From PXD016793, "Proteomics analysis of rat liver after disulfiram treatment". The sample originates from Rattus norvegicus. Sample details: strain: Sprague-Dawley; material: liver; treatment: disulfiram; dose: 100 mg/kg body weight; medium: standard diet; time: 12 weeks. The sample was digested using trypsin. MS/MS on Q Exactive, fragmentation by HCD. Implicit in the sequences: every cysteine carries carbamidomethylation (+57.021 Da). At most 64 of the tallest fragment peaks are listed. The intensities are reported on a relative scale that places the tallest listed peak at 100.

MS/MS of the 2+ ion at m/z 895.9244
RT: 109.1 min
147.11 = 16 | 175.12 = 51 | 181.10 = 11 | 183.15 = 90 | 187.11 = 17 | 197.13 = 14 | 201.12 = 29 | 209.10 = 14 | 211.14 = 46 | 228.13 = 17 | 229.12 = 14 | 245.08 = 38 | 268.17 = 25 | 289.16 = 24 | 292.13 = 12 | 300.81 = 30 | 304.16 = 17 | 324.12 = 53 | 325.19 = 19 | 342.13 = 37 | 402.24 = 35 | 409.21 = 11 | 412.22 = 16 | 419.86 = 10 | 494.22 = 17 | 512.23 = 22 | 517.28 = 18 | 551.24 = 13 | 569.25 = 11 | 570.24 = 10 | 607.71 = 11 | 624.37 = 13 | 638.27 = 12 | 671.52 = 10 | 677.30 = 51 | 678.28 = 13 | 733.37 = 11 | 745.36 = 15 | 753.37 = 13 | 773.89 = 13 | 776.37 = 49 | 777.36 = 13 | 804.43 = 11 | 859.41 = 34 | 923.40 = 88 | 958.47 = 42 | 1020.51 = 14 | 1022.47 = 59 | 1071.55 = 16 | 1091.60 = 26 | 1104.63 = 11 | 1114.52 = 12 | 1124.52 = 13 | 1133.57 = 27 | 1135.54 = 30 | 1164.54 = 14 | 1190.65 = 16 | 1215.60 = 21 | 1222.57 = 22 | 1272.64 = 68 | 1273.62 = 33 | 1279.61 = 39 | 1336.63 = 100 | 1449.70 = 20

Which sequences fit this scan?
EDPLGGSLVM(+15.99)VCDINR
ID confidence: 0.99
Close rivals: -

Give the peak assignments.
- y12, 1336.63
- int PL-CO, 183.15
- y7, 923.40
- y8, 1022.47
- b3-H2O, 324.12
- y1, 175.12
- y5, 677.30
- y6, 776.37
- int PL, 211.14
- y8-CH4SO, 958.47
- y11, 1279.61
- b2, 245.08
- b3, 342.13
- y3, 402.24
- y7-CH4SO, 859.41
- y9, 1135.54
- int SL, 201.12
- int PLG, 268.17
- y2, 289.16
- y10, 1222.57
- b5, 512.23
- y13, 1449.70
- int PLGG, 325.19
- y4, 517.28
- b5-H2O, 494.22
- int IN, 228.13
- int PLGGS, 412.22
- int DI, 229.12
- y14^2, 773.89
- b6-H2O, 551.24
- b7-H2O, 638.27
- b11, 1114.52
- b6, 569.25